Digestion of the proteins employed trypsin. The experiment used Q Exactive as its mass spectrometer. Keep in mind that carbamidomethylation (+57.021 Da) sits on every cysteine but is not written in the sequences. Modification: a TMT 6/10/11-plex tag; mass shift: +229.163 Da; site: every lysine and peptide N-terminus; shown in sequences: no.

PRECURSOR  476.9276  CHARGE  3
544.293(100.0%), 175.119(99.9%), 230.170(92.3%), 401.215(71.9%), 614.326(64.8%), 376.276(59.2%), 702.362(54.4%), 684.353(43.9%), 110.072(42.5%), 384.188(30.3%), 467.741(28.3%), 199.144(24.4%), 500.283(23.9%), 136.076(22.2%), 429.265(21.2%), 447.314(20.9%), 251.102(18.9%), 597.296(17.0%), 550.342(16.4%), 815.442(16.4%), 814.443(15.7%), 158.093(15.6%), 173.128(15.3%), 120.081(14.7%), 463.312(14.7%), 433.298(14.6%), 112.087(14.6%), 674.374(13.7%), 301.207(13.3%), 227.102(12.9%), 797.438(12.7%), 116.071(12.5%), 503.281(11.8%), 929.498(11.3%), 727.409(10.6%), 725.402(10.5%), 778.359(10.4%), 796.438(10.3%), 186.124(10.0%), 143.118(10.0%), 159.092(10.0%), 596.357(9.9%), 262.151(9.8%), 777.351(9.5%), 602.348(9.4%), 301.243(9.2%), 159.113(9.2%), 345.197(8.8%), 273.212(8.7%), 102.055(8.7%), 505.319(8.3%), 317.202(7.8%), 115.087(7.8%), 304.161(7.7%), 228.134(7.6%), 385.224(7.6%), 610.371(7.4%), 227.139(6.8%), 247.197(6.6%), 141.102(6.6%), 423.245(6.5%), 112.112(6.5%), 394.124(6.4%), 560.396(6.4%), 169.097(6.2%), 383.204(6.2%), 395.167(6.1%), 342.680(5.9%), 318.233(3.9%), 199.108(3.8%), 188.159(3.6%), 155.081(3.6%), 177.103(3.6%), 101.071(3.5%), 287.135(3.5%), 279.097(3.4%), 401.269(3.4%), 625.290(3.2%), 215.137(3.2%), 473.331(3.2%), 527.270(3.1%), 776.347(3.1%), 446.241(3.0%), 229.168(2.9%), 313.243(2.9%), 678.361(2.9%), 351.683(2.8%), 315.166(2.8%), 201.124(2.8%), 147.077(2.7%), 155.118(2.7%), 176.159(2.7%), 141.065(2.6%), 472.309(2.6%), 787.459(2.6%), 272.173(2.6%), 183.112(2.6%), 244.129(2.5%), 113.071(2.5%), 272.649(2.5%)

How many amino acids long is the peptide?
Number of residues: 11.

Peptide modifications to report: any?
Modifications to report: none.

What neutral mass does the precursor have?
(m/z − 1.00728) × 3 = 1427.761 Da.

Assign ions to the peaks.
y1	175.119
y2	304.161
y3	401.215
y4	500.283
y5	614.326
y6	727.409
y7	814.443
b1	301.207
b2	429.265
b3	544.293
b5	702.362
b6	815.442
b7	929.498
y1-NH3	158.093
y2-NH3	287.135
y3-H2O	383.204
y3-NH3	384.188
y5-NH3	597.296
y7-H2O	796.438
b3-NH3	527.270
b5-H2O	684.353
b6-H2O	797.438
a1	273.212
a2	401.269
internal-SL-CO	173.128
internal-SL-H2O	183.112
internal-PE-CO	199.108
internal-SL	201.124
internal-PE	227.102
internal-LN	228.134
internal-SLN	315.166
immonium Q	101.071
immonium E	102.055
immonium R-NH3	112.087
tag ion	230.170

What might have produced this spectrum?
{"AQDASLNVPER": "firm, 99%"}

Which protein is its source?
Myb-binding protein 1A (Mybbp1a, Q7TPV4), residues 431 to 441.

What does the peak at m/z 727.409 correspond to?
The ion observed at m/z 727.409 is y6. It represents the last 6 residues (LNVPER), charge 1+.

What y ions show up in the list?
y1, y2, y3, y4, y5, y6 and y7.

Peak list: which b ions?
b1, b2, b3, b5, b6 and b7.